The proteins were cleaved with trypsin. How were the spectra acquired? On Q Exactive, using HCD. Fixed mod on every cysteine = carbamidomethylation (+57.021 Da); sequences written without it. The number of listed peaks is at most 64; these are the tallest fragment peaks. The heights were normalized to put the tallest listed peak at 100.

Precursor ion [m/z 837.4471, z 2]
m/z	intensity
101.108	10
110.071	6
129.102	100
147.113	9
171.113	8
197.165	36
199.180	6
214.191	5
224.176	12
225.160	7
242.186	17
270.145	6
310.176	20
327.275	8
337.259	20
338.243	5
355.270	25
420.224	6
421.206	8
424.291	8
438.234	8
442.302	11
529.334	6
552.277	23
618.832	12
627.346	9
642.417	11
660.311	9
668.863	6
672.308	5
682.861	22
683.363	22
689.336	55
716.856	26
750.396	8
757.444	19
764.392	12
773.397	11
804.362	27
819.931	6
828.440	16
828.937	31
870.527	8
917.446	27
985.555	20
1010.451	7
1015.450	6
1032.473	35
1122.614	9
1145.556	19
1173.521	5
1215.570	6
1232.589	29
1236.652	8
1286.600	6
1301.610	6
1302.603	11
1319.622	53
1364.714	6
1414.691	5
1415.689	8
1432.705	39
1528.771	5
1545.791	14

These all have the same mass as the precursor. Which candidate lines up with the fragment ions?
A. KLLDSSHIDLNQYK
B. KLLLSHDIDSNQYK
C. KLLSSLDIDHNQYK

C
Matched b and y fragment ions: 18 for A, 18 for B and 30 for C.

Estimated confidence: high
Fragment matches:
* 147.113 = y_1
* 310.176 = y_2
* 438.234 = y_3
* 552.277 = y_4
* 689.336 = y_5
* 804.362 = y_6
* 917.446 = y_7
* 1032.473 = y_8
* 1145.556 = y_9
* 1232.589 = y_10
* 1319.622 = y_11
* 660.311 = y_11++
* 1432.705 = y_12
* 716.856 = y_12++
* 1545.791 = y_13
* 773.397 = y_13++
* 242.186 = b_2
* 355.270 = b_3
* 442.302 = b_4
* 529.334 = b_5
* 642.417 = b_6
* 757.444 = b_7
* 870.527 = b_8
* 985.555 = b_9
* 1122.614 = b_10
* 1236.652 = b_11
* 618.832 = b_11++
* 1364.714 = b_12
* 682.861 = b_12++
* 764.392 = b_13++
* 129.102 = y_1-H2O
* 420.224 = y_3-H2O
* 421.206 = y_3-NH3
* 672.308 = y_5-NH3
* 1015.450 = y_8-NH3
* 1215.570 = y_10-NH3
* 1301.610 = y_11-H2O
* 1302.603 = y_11-NH3
* 1414.691 = y_12-H2O
* 1415.689 = y_12-NH3
* 1528.771 = y_13-NH3
* 224.176 = b_2-H2O
* 225.160 = b_2-NH3
* 337.259 = b_3-H2O
* 338.243 = b_3-NH3
* 424.291 = b_4-H2O
* 101.108 = a_1
* 214.191 = a_2
* 327.275 = a_3
* 828.440 = prec-H2O++
* 828.937 = prec-NH3++
* 110.071 = immonium H
* 683.363 = b_12++ isotope